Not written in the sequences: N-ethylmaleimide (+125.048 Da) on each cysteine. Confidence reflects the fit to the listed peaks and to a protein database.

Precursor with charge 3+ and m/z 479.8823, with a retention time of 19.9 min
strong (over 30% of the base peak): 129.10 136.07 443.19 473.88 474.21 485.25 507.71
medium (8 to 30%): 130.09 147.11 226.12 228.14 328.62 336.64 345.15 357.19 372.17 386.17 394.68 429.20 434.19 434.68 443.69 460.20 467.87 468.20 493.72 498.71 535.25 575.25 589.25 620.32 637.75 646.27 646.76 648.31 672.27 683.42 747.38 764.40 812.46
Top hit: not identified
Neutral mass: 1436.625 Da

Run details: The study's record names Yarrowia lipolytica and Rhodotorula toruloides. Recorded for this sample: strain: IFO0880; material: cells; method: label-free data-dependent acquisition, Orbitrap Fusion Lumos. The digest was prepared with trypsin. Fragmentation was carried out by HCD.